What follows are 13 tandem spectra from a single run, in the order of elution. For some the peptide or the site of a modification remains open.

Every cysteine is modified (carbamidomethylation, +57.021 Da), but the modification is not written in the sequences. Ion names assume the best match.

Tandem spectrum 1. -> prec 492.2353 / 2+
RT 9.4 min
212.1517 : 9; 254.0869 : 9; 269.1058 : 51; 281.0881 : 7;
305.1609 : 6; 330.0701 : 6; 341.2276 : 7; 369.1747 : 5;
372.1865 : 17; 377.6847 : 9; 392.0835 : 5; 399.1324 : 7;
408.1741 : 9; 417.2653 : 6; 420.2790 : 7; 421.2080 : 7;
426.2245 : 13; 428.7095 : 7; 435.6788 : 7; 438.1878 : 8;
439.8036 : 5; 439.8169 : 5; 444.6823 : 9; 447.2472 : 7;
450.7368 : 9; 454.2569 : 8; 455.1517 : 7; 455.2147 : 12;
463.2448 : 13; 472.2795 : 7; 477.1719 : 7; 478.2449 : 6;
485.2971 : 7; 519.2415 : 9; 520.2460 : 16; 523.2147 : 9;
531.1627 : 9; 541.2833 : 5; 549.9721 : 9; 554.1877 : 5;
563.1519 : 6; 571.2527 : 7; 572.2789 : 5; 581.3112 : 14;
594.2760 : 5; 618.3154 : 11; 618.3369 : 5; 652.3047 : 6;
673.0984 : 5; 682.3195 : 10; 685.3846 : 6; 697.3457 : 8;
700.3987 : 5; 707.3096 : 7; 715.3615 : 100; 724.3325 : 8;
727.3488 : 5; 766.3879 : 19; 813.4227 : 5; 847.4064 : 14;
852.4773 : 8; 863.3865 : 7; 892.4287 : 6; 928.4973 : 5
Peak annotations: [(715.3615, "y7"), (269.1058, "b2"), (372.1865, "y4-H2O"), (455.2147, "int(PVEE)"), (618.3154, "y6"), (519.2415, "y5"), (697.3457, "y7-H2O"), (594.2760, "b5")]
First choice: HMPVEEGGK
Estimated confidence: confident

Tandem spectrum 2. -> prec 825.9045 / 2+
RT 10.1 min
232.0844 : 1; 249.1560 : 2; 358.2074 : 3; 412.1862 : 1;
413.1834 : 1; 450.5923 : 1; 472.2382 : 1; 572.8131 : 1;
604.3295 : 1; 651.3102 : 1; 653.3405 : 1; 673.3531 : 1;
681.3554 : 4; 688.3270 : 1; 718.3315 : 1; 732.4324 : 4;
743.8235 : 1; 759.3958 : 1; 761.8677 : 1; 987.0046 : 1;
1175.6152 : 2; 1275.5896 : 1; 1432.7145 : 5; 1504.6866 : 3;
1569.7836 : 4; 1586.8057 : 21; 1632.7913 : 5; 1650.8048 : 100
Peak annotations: [(1650.8048, "prec"), (1432.7145, "y13"), (732.4324, "y6"), (681.3554, "y12^2"), (1504.6866, "b14"), (358.2074, "y3-H2O"), (1175.6152, "y10"), (604.3295, "y5"), (1275.5896, "b12")]
First choice: AM[Oxidation]AGEAEKDKLDQTK
Estimated confidence: fairly confident

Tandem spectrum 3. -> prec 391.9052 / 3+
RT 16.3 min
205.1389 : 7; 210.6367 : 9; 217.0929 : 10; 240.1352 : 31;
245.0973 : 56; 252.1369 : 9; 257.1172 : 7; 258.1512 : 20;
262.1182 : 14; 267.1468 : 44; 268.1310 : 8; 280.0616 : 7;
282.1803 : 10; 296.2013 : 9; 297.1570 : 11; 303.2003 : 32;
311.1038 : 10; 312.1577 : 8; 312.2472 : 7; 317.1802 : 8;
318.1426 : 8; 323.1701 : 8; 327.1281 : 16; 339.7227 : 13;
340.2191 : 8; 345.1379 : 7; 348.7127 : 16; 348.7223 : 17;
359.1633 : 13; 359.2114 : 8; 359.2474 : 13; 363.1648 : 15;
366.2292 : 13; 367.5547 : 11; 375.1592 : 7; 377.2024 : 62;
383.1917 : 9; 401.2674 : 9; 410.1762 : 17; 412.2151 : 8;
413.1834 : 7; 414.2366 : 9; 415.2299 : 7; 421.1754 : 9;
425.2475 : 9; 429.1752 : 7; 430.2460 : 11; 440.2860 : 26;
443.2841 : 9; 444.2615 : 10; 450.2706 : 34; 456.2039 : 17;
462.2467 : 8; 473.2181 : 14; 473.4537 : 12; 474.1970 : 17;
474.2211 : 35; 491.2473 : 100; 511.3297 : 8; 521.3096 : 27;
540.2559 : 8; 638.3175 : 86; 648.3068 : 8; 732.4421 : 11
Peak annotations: [(450.2706, "y4"), (303.2003, "y3"), (521.3096, "y5"), (366.2292, "y7^2"), (297.1570, "b3-H2O"), (425.2475, "b4-H2O")]
First choice: GKEKPIAFVGK
Estimated confidence: fairly confident

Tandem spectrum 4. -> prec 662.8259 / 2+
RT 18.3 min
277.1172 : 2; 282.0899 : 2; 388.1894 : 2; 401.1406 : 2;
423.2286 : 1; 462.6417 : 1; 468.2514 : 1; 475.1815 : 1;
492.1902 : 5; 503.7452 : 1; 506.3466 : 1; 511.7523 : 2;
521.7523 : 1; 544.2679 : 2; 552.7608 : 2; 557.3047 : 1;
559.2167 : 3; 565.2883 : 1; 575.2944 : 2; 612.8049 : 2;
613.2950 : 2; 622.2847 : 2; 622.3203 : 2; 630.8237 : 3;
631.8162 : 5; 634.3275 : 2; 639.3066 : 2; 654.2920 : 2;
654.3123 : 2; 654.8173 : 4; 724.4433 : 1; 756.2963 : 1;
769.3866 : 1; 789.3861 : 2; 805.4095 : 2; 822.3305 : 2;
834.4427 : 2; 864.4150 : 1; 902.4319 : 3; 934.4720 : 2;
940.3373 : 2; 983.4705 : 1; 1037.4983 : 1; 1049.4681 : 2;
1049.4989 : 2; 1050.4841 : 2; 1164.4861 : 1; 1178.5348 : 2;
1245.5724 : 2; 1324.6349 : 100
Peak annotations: [(902.4319, "b8"), (622.2847, "y5-NH3"), (1178.5348, "b10"), (639.3066, "y5"), (654.3123, "prec-NH3^2"), (1049.4989, "b9"), (769.3866, "b7-H2O"), (423.2286, "y3"), (557.3047, "b5")]
First choice: RGEITETDFEK
Estimated confidence: fairly confident

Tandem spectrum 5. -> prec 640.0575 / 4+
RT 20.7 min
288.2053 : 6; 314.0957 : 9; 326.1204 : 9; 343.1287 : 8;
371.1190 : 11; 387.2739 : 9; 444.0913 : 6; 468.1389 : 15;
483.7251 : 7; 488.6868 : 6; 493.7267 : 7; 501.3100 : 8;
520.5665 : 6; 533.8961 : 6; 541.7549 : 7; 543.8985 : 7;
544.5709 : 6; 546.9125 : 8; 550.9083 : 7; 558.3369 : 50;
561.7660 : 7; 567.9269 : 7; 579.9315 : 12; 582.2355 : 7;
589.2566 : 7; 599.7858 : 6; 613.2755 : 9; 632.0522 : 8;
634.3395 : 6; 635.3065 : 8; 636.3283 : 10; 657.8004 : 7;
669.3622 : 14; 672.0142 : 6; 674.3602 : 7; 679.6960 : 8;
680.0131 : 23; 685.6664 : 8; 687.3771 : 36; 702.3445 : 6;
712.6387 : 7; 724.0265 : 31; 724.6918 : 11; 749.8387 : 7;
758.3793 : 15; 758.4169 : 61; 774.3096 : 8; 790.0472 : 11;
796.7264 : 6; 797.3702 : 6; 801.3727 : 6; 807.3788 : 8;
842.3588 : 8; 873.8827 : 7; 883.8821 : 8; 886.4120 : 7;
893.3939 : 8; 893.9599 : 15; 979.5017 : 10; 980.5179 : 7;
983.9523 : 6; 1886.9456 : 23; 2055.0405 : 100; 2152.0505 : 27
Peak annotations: [(2055.0405, "y19"), (758.4169, "y7"), (558.3369, "y5"), (687.3771, "y6"), (724.0265, "y20^3"), (2152.0505, "y20-H2O"), (1886.9456, "y17"), (669.3622, "y6-H2O"), (371.1190, "b4-NH3"), (979.5017, "y18^2"), (387.2739, "y3"), (501.3100, "y4"), (842.3588, "b16-NH3^2"), (533.8961, "b15^3"), (702.3445, "y13-NH3^2"), (288.2053, "y2")]
First choice: GNDTDPATLDHHHTSTVAEGNVLR
Estimated confidence: fairly confident

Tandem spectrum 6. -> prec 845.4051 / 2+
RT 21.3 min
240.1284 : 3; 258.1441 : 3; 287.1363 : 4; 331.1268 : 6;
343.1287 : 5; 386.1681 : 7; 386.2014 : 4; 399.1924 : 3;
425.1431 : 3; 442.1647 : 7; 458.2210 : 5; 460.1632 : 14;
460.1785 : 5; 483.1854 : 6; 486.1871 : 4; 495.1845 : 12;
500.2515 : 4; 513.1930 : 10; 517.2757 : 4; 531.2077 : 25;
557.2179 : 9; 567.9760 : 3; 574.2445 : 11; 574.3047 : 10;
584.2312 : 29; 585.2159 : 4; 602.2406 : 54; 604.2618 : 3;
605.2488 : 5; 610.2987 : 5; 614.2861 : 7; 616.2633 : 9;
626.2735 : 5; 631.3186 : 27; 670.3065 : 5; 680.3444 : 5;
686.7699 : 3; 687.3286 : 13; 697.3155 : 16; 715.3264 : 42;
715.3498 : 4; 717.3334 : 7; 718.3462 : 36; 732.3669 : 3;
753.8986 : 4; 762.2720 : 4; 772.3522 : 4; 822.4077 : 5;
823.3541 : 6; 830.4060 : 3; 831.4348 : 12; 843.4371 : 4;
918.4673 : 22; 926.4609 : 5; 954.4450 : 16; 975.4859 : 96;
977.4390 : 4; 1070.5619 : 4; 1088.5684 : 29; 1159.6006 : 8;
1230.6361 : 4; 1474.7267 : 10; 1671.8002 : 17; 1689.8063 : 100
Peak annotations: [(1689.8063, "prec"), (975.4859, "y10"), (602.2406, "b7"), (715.3264, "b8"), (718.3462, "y7"), (1088.5684, "y11"), (584.2312, "b7-H2O"), (631.3186, "y6"), (531.2077, "b6"), (918.4673, "y9"), (954.4450, "b11-H2O"), (697.3155, "b8-H2O"), (460.1632, "b5"), (687.3286, "a8"), (831.4348, "y8"), (574.2445, "a7"), (513.1930, "b6-H2O"), (574.3047, "y5"), (1159.6006, "y12"), (442.1647, "b5-H2O"), (614.2861, "y6-NH3"), (331.1268, "b4"), (680.3444, "y14^2"), (772.3522, "b9"), (517.2757, "y4"), (1070.5619, "y11-H2O"), (1230.6361, "y13"), (500.2515, "y4-NH3"), (386.2014, "y3-NH3"), (258.1441, "y2-NH3")]
First choice: TDGGEAAIGSLSGGNQQK
Estimated confidence: confident

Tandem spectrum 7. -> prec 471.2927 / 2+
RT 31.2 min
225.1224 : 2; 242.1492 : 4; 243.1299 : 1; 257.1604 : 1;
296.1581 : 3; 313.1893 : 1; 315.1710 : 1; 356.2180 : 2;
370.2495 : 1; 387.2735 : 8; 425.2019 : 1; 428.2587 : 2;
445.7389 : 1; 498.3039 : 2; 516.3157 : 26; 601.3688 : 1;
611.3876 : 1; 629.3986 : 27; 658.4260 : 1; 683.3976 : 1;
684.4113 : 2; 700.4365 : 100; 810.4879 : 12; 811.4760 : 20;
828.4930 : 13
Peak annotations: [(700.4365, "y6"), (629.3986, "y5"), (516.3157, "y4"), (811.4760, "y7-NH3"), (828.4930, "y7"), (810.4879, "y7-H2O"), (387.2735, "y3"), (242.1492, "b2"), (296.1581, "b3-NH3"), (225.1224, "b2-NH3"), (356.2180, "int(IEI)"), (498.3039, "y4-H2O"), (683.3976, "y6-NH3"), (611.3876, "y5-H2O"), (257.1604, "y2-NH3"), (313.1893, "b3"), (370.2495, "y3-NH3")]
First choice: LQAIEIVR
Estimated confidence: confident

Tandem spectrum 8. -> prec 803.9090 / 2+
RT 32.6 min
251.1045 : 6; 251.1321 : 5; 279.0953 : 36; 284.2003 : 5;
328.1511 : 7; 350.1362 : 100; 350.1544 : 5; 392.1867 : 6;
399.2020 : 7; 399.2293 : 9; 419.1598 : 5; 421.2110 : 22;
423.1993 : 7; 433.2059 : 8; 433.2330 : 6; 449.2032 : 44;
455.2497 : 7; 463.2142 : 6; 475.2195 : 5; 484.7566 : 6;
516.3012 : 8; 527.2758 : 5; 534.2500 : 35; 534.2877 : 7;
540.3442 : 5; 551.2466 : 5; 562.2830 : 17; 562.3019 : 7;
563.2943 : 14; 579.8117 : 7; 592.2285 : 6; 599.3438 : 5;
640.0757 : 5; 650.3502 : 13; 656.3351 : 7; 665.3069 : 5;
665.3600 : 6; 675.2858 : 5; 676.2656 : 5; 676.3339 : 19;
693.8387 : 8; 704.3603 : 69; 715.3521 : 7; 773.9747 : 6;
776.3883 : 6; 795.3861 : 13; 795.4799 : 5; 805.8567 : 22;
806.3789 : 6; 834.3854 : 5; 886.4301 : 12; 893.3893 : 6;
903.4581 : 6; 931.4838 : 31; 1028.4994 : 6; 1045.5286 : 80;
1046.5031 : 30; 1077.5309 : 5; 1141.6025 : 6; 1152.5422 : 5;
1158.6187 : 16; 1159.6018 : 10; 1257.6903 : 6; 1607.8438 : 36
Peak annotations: [(350.1362, "b3"), (1045.5286, "y9"), (704.3603, "y6"), (449.2032, "b4"), (279.0953, "b2"), (534.2500, "y4"), (931.4838, "y8"), (421.2110, "a4"), (676.3339, "b6"), (562.2830, "b5"), (1158.6187, "y10"), (795.3861, "prec-NH3^2"), (886.4301, "b8-NH3"), (433.2059, "y3"), (399.2020, "int(NQVG)"), (579.8117, "y10^2"), (903.4581, "b8"), (1141.6025, "y10-NH3"), (1257.6903, "y11"), (1028.4994, "y9-NH3"), (251.1045, "a2"), (284.2003, "int(AVI)")]
First choice: YDAVINQVGITEER
Estimated confidence: confident

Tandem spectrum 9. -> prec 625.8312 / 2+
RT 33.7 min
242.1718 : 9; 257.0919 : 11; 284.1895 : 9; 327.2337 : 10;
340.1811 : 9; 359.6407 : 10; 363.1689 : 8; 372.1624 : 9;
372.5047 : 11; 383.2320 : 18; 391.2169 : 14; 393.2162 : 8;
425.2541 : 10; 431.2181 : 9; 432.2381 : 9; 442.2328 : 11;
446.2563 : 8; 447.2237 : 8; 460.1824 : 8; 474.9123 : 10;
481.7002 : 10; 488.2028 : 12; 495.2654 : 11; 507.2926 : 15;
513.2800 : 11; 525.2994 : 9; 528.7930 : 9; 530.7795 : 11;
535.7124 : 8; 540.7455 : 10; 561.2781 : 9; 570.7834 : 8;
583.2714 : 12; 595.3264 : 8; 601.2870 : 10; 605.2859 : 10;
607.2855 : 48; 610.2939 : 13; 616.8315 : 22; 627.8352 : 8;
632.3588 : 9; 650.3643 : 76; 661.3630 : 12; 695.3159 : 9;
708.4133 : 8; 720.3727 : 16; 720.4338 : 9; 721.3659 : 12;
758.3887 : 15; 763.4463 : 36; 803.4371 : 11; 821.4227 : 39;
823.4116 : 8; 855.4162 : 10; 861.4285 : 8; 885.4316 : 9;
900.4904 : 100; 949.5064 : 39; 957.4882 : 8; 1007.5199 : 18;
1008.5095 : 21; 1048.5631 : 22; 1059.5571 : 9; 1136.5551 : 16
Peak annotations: [(650.3643, "y6"), (949.5064, "y9"), (763.4463, "y7"), (488.2028, "b5"), (583.2714, "b6-H2O"), (530.7795, "y10-H2O^2"), (601.2870, "b6"), (632.3588, "y6-H2O"), (447.2237, "int(DAIF)"), (861.4285, "b8")]
First choice: TAEDAIFLGASR
Estimated confidence: leaning
Other contenders: LESVTLDM[Oxidation]LGR selected as M+1 [doubtful]
Another sequence also explains some of the peaks.

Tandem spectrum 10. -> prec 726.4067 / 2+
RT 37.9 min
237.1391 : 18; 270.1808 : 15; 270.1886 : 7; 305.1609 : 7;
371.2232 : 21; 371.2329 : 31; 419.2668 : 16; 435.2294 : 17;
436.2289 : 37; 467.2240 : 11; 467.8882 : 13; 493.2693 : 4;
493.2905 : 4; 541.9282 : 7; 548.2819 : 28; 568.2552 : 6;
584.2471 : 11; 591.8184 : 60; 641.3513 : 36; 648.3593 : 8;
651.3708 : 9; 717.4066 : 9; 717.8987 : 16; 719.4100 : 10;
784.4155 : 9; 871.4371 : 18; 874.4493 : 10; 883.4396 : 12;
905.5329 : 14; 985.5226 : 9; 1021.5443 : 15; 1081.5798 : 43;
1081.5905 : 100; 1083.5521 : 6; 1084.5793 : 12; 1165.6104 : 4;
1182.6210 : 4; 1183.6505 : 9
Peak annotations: [(591.8184, "y10^2"), (1081.5798, "y9"), (436.2289, "y7^2"), (641.3513, "y11^2"), (371.2329, "b4"), (548.2819, "y4"), (871.4371, "y7"), (717.8987, "prec-NH3^2"), (270.1808, "b3"), (717.4066, "prec-H2O^2"), (784.4155, "y6"), (1165.6104, "y10-NH3"), (1182.6210, "y10")]
First choice: GLVTPLSHVEMIR
Estimated confidence: confident

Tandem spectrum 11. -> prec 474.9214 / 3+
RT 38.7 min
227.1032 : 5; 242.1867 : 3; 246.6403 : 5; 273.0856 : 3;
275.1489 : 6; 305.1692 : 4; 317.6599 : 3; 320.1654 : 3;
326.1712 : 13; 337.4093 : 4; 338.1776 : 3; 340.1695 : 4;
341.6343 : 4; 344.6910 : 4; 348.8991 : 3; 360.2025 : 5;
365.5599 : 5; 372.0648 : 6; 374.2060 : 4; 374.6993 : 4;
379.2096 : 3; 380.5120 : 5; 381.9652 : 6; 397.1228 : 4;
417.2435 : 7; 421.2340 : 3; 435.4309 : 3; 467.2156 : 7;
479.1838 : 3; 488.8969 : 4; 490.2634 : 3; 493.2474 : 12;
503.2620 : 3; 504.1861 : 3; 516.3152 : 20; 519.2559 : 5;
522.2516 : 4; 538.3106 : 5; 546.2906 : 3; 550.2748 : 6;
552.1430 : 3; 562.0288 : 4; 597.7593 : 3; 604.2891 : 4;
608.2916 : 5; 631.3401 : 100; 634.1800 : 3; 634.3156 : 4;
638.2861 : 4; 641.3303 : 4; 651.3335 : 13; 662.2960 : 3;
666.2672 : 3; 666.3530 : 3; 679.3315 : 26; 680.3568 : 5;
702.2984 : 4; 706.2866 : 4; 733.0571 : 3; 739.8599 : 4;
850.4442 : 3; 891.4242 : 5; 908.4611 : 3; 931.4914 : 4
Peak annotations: [(631.3401, "y5"), (679.3315, "b6"), (516.3152, "y4"), (651.3335, "a6"), (493.2474, "b5"), (417.2435, "y3"), (340.1695, "b6^2"), (379.2096, "b4")]
First choice: LAHGNWIDVLER
Estimated confidence: confident

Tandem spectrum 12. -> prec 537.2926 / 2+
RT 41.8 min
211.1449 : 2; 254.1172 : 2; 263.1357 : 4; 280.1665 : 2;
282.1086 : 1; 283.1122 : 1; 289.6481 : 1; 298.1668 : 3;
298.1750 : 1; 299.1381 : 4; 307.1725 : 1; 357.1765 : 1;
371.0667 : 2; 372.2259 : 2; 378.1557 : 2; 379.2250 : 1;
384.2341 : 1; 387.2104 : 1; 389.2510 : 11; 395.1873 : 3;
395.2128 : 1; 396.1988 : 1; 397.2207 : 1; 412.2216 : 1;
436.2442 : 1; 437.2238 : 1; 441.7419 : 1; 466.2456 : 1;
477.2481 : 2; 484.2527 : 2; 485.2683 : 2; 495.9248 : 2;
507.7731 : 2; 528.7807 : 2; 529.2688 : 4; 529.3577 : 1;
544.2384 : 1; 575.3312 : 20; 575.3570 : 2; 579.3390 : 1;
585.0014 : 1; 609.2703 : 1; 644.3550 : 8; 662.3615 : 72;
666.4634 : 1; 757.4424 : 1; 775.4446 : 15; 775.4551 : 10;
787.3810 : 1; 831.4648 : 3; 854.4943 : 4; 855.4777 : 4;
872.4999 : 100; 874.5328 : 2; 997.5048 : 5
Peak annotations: [(872.4999, "y7"), (662.3615, "y5"), (575.3312, "y4"), (775.4446, "y6"), (389.2510, "y3"), (644.3550, "y5-H2O"), (299.1381, "b3"), (855.4777, "y7-NH3"), (854.4943, "y7-H2O"), (395.1873, "b4-NH3"), (484.2527, "int(PLSW)"), (372.2259, "y3-NH3"), (528.7807, "prec-NH3^2"), (280.1665, "int(PLS-H2O)"), (485.2683, "y8-NH3^2"), (211.1449, "int(PL)"), (298.1750, "int(PLS)"), (757.4424, "y6-H2O"), (379.2250, "y6-H2O^2"), (282.1086, "b3-NH3"), (412.2216, "b4")]
First choice: SNPLSWLTR
Estimated confidence: confident

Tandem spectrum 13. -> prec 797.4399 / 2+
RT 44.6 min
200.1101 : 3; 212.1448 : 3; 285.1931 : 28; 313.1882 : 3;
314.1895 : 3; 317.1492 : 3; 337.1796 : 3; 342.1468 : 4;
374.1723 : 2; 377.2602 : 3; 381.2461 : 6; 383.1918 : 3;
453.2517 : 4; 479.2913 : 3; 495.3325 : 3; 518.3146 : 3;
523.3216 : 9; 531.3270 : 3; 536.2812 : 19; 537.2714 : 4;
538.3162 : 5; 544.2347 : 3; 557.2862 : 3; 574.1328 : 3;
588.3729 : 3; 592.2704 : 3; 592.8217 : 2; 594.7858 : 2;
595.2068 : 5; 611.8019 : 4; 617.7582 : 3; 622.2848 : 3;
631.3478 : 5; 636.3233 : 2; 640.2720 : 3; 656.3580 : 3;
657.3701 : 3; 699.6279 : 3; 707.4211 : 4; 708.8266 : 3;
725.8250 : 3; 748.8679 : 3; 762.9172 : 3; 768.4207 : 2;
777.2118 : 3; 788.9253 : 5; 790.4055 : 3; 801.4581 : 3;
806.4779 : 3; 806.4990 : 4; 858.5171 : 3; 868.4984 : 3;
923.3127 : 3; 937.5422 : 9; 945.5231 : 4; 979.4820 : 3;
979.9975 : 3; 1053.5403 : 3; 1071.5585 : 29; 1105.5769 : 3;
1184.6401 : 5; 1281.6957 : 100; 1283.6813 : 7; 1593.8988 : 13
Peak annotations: [(1281.6957, "y11"), (1071.5585, "y9"), (285.1931, "a4"), (536.2812, "y9^2"), (523.3216, "b6"), (1184.6401, "y10"), (788.9253, "prec-NH3^2"), (1053.5403, "y9-H2O"), (313.1882, "b4"), (495.3325, "a6"), (592.8217, "y10^2")]
First choice: AAGLPLPEDLVELEK
Estimated confidence: tentative

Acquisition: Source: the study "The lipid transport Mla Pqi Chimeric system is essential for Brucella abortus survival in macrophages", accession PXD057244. The biological material was derived from Brucella abortus. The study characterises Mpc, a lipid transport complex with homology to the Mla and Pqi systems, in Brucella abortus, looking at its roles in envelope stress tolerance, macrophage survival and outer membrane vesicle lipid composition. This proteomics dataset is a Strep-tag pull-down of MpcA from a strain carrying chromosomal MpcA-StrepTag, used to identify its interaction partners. Conditions of this sample: material: cell lysate; extract: Strep-tag affinity pull-down of MpcA (MagStrep XT beads). Proteins were cut into peptides with trypsin. Measured on timsTOF Pro.